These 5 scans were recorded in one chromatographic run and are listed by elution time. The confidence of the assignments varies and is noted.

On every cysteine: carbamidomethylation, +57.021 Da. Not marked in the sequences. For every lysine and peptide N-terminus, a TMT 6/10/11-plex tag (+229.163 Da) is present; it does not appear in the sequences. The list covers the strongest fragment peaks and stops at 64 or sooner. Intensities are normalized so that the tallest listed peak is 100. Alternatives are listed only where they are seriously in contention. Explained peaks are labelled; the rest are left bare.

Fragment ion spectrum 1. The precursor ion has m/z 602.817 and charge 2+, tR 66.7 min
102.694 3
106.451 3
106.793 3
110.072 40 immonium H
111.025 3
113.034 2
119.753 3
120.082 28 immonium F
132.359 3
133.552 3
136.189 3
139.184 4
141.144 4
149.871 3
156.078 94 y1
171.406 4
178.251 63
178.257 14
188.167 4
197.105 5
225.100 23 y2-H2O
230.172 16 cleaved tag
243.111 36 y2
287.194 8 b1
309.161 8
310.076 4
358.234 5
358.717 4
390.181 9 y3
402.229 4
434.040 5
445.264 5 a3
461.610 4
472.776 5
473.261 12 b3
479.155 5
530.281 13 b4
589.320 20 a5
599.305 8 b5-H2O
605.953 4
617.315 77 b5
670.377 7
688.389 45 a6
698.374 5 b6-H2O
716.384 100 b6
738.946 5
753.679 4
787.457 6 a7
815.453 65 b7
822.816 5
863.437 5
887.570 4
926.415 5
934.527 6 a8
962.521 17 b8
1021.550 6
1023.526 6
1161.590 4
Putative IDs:
#1 GGEGSVVFSH, probability 99%

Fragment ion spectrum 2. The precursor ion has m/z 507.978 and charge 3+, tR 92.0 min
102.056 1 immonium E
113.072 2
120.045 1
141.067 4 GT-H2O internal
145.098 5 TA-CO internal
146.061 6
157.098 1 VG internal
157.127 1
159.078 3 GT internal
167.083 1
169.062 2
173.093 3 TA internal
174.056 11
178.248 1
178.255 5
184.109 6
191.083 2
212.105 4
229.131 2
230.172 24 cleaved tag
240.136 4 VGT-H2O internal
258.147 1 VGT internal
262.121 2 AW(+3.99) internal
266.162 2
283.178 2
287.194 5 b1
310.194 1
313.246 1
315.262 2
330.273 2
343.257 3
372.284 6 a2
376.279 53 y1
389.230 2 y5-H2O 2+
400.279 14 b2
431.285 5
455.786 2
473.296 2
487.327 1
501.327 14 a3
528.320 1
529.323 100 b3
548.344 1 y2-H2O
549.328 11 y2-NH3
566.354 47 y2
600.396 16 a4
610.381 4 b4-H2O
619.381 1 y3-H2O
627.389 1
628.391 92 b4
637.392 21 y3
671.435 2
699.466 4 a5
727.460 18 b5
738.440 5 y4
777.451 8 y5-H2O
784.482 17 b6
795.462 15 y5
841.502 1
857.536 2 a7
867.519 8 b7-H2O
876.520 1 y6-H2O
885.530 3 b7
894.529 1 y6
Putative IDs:
#1 GIEVVGTAW(+3.99)K, probability 90%

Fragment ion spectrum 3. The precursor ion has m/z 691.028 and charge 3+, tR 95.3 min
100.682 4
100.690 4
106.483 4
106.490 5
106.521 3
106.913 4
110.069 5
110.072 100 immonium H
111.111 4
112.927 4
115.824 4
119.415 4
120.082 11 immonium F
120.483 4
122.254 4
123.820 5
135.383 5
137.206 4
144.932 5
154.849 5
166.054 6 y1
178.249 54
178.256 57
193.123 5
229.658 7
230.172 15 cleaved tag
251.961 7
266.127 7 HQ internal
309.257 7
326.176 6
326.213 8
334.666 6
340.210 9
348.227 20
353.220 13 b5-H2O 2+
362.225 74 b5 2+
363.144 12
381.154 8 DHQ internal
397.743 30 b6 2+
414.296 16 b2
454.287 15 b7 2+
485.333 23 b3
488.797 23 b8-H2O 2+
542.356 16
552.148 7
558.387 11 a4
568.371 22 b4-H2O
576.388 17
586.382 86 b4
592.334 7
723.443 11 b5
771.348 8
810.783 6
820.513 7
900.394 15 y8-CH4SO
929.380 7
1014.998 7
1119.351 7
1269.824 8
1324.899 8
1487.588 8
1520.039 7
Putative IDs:
#1 ALATHALSIFGDHQDVM(+15.99), probability 50%
#2 ALATHALSIFGDH(+15.99)QDVM, probability 5%

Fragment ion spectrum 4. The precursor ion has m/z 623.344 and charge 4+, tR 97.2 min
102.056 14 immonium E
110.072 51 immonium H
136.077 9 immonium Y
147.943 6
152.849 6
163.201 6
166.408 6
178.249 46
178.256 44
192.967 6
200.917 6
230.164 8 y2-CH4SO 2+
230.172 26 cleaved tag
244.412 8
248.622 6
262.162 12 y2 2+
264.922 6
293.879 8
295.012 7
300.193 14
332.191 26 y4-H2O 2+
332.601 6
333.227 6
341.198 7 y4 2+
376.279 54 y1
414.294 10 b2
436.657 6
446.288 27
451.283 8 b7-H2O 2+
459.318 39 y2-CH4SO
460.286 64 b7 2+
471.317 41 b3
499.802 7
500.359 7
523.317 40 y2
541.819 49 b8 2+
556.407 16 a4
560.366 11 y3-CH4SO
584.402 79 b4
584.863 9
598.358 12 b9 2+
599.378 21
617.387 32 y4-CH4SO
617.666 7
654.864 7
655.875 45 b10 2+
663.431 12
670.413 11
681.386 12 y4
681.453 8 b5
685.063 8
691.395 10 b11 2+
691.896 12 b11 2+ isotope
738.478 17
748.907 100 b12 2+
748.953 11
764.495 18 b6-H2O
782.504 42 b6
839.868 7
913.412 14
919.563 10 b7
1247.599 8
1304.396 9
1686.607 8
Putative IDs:
#1 ALGIPTHYIDADLEAGTM(+15.99)K, probability 99%

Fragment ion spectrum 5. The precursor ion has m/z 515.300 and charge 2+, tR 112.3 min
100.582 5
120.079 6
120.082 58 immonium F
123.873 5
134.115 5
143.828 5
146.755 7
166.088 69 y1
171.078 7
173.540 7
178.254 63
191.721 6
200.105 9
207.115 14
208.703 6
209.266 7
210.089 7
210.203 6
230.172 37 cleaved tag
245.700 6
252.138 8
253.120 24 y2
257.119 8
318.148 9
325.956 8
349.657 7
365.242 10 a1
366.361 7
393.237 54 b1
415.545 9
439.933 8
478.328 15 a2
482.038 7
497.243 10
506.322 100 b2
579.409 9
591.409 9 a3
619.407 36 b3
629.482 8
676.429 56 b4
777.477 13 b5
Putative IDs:
#1 YLLGTSF, probability 99%

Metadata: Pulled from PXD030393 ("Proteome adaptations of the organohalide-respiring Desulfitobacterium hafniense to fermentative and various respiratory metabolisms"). Species: Desulfitobacterium hafniense DCB-2. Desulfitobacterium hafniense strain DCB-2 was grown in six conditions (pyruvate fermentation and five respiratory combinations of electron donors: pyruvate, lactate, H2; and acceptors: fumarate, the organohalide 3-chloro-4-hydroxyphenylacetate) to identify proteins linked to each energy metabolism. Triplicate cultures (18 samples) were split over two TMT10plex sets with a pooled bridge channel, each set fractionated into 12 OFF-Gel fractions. Proteins were proteolysed with trypsin. Instrument = Orbitrap Fusion Lumos; fragmentation = HCD.